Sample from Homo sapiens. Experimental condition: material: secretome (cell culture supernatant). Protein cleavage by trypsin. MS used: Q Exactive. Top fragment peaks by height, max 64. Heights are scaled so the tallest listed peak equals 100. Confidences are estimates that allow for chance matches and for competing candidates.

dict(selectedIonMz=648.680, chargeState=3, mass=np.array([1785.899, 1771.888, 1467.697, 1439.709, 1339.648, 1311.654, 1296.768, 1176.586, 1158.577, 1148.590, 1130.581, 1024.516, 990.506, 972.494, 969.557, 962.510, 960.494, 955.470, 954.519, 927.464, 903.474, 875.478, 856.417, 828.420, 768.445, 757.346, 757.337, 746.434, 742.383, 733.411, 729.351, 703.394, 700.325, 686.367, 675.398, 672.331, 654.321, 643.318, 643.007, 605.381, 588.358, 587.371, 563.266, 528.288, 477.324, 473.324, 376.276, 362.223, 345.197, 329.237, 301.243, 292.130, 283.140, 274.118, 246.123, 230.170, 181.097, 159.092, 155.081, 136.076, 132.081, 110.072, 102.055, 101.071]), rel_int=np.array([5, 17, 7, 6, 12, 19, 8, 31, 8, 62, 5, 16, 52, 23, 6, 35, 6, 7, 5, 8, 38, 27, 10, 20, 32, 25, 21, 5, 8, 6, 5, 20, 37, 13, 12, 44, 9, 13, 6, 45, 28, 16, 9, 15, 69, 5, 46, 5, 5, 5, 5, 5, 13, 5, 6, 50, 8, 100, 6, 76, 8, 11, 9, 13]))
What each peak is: 159.092: immonium W; 136.076: immonium Y; 477.324: y2; 1148.590: a8; 990.506: b7; 230.170: cleaved tag; 376.276: y1; 605.381: y3; 903.474: b6; 962.510: a7; 768.445: y4; 1176.586: b8; 588.358: y3-NH3; 875.478: a6; 972.494: b7-H2O; 703.394: b4; 1311.654: a9; 587.371: y3-H2O; 101.071: immonium Q; 686.367: b4-NH3; 1339.648: b9; 675.398: a4; 102.055: immonium E; 1158.577: b8-H2O; 1467.697: b10; 246.123: internal-SW-CO; 643.007: parent-NH3^3; 1439.709: a10; 292.130: internal-YQ; 274.118: internal-SW; 954.519: y5
Candidates:
1. [TMT6plex]-SRTEAESWYQTK[TMT6plex] (0.99)
Bond coverage: 7 of 11; Protein match: Keratin, type II cytoskeletal 5 (KRT5, P13647); Position in protein: 353-364; Precursor neutral mass: 1943.018 Da; Residues the ladder does not order: S1-E4, A5-E6